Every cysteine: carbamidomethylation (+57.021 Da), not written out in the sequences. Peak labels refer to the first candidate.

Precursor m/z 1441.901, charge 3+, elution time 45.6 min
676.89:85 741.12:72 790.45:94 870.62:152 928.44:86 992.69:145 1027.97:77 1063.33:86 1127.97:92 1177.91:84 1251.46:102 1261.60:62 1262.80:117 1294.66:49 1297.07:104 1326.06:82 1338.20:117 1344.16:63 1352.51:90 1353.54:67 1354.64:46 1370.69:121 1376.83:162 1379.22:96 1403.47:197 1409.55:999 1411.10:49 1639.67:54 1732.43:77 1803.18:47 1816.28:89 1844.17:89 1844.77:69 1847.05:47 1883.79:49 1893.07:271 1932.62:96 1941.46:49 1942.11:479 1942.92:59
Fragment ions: y11 (1251.46); y13^2 (741.12); y14^2 (790.45); y16^2 (928.44); y17^2 (992.69); y18^2 (1027.97); y20^2 (1127.97); y21^2 (1177.91); y23^2 (1297.07); y28^2 (1639.67); y33^3 (1262.80); y34^2 (1942.11); b15 (1732.43); y33-H3PO4^2 (1844.17); y12^2 or b13-H3PO4^2 (676.89); y15^2 or y24-H3PO4^3 (870.62); b11-H3PO4 or y19^2 (1063.33); b13-H3PO4 or y12 (1352.51); y33^2 or y34-H3PO4^2 (1893.07); p-H3PO4^3 (1409.55)
Call: AELQPGGPS(ph)EDECS(ph)DAS(ph)VEAAEDCVQTPDIQDDVPKPK, medium
Measured neutral mass: 4322.681 Da

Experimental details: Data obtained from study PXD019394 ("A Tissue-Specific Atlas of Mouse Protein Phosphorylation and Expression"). Sample organism: Mus musculus. The sample: run type: fraction series; material: testis; extract: phosphopeptides, SCX-IMAC enrichment; fraction: 2. enzyme=trypsin. MS instrument: LTQ Orbitrap | fragmentation: CID. Fragment masses are of low resolution, good to about 0.5 m/z.